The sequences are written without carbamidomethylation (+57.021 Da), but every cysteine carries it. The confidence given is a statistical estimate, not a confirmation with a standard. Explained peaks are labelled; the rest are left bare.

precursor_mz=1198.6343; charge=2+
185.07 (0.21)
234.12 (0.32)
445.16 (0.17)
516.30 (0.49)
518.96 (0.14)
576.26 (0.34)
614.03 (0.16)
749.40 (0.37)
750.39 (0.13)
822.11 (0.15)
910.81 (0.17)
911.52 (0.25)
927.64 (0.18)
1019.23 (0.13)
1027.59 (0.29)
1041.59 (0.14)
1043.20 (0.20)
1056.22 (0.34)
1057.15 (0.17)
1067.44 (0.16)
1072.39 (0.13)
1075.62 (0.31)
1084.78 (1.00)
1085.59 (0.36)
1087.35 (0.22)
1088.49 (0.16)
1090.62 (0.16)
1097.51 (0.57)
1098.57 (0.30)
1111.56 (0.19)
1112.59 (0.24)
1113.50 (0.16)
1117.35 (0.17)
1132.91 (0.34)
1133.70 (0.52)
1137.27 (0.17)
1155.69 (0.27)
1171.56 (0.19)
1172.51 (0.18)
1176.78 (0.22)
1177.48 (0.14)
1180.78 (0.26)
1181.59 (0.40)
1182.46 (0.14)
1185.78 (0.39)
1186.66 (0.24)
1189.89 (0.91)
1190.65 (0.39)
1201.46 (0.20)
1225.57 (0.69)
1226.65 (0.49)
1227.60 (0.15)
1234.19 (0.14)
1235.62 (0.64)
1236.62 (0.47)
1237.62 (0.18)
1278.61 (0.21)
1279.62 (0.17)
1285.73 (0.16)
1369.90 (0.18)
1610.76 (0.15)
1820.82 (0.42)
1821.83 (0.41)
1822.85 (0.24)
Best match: no confident match
Observed mass: 2395.254 Da

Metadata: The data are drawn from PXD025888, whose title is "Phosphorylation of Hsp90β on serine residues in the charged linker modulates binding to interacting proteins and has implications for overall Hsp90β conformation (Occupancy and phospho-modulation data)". Source species: Homo sapiens. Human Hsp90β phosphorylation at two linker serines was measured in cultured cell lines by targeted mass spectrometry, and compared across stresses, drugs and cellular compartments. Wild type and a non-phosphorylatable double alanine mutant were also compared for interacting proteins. The instrument used was Orbitrap Fusion. The fragment scans are low resolution (about ±0.5 m/z).